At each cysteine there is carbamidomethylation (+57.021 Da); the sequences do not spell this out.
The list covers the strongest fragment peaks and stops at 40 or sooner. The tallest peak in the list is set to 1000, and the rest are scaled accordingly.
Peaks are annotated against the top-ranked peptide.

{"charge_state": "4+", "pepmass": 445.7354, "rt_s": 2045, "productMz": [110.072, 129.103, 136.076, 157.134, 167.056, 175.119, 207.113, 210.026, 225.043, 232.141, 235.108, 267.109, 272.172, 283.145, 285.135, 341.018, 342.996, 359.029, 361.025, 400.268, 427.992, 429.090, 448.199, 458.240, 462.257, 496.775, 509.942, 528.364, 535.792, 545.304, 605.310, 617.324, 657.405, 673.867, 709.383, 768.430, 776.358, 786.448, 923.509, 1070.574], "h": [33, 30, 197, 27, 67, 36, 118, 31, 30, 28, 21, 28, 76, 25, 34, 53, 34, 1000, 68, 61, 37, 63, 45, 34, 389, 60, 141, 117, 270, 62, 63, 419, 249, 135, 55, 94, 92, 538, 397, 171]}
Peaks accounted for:
175.12	y1+ +R
272.17	y2+ +P
400.27	y3+ +K
528.36	y4+ +K
657.41	y5+ +E
786.45	y6+ +E
923.51	y7+ +H
462.26	y7++
1070.57	y8+ +F
535.79	y8++
617.32	y9++ +Y
673.87	y10++ +I
709.38	y11++ +A
235.11	b2+ +AY
207.11	a2+
267.11	int. HE
285.14	int. FH
448.20	int. YFH
110.07	Imm-H
136.08	Imm-Y
Suggested sequence: AYQAIYFHEEKKPR, 0.99
Modified residues: none | Monoisotopic mass: 1778.9104 Da | Protein match: Phospholipid/glycerol acyltransferase domain-containing protein (CHLRE_05g248150v5, A0A2K3DS05) | Organism: Chlamydomonas reinhardtii | Order taken from the database: A1-Y2

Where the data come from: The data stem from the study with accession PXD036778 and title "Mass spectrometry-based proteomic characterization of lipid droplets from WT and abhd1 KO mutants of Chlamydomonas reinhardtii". Organism of origin: Chlamydomonas reinhardtii. Recorded for this sample: material: isolated lipid droplets; treatment: nitrogen starvation; genotype: wild type. The proteins underwent trypsin digestion. The experiment used Q Exactive HF as its mass spectrometer.